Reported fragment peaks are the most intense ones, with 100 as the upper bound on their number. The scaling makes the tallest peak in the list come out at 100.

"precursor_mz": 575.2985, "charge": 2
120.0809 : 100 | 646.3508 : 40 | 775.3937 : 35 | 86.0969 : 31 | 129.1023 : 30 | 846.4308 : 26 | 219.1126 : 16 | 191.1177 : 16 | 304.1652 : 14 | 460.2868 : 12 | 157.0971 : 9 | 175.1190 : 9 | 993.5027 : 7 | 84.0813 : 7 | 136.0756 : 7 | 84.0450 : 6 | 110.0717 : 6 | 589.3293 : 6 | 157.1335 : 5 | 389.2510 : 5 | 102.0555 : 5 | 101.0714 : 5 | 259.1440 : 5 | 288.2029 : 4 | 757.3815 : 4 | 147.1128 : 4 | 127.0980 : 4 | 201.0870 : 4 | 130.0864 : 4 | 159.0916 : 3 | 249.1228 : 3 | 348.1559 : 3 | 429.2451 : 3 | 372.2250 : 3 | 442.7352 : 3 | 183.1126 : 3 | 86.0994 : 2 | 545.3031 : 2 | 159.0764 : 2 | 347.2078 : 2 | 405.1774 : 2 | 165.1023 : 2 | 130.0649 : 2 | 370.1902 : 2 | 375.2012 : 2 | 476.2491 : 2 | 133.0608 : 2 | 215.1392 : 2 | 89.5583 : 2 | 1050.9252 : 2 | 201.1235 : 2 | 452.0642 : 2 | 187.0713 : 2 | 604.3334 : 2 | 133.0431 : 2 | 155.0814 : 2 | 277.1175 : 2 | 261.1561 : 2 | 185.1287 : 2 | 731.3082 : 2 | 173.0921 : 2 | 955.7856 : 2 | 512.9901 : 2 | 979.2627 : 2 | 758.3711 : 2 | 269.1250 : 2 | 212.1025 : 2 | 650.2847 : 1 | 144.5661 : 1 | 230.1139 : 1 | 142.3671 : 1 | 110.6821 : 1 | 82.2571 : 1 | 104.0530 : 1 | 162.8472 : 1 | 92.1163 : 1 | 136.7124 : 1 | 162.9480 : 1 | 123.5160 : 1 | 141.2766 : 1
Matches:
1. GVFAEGEATLR (0.99)
Share of listed intensity explained: 77%
Backbone bonds with an ion: 9 of 10
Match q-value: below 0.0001
Annotated peaks:
* 175.12 = y1
* 288.20 = y2
* 389.25 = y3
* 460.29 = y4
* 589.33 = y5
* 646.35 = y6
* 775.39 = y7
* 846.43 = y8
* 993.50 = y9
* 157.10 = b2
* 304.17 = b3
* 375.20 = b4
* 372.23 = y3-NH3
* 757.38 = y7-H2O
* 758.37 = y7-NH3
* 129.10 = a2
* 347.21 = a4
* 155.08 = internal-AT-H2O
* 159.08 = internal-EG-CO
* 173.09 = internal-AT
* 187.07 = internal-EG
* 191.12 = internal-FA-CO
* 201.09 = internal-AE
* 215.14 = internal-TL
* 219.11 = internal-FA
* 348.16 = internal-FAE
* 405.18 = internal-FAEG
* 84.05 = immonium E-H2O
* 86.10 = immonium L/I
* 102.06 = immonium E
* 120.08 = immonium F

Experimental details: The biological material was derived from Dicentrarchus labrax. Sample conditions: material: liver; time: 85 days of feeding. For digestion, trypsin was used. MS instrument: Q Exactive.